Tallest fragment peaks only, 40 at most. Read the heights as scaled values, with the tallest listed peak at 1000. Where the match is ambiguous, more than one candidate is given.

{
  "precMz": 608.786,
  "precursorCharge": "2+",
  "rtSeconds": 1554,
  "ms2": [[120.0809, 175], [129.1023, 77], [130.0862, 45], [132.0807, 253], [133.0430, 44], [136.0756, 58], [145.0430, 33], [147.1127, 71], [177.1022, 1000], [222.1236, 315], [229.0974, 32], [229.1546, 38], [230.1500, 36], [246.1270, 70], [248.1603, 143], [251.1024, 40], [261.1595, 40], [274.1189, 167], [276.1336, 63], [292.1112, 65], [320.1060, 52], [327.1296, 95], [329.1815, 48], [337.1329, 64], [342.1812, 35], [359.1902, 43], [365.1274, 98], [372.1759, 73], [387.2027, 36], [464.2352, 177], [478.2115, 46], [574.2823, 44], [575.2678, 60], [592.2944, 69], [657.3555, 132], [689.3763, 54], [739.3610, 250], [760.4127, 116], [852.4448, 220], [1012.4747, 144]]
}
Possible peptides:
  (+57.02)-FC(+57.02)LFQSETK (90%)
Calculated monoisotopic mass: 1215.5594 Da
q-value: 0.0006
Order not shown by the fragments: S6-E7
Labelled peaks: y1 +K at 147.11; y2 +T at 248.16; y4 +SE at 464.24; y5 +Q at 592.29; y6 +F at 739.36; y7 +L at 852.44; y8 +C(+57.02) at 1012.47; b2 +(+57.02)-FC(+57.02) at 365.13; b3 +L at 478.21; y1-H2O at 129.10; y1-NH3 at 130.09; y2-H2O at 230.15; y3-H2O at 359.19; y5-H2O at 574.28; y5-NH3 at 575.27; a1 at 177.10; a2 at 337.13; int. LF at 261.16; int. FQ at 276.13; Imm-F at 120.08; Imm-C(cam) at 133.04

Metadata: The biological source of the sample is Homo sapiens. The digesting enzyme was trypsin. Data were collected on Q Exactive HF.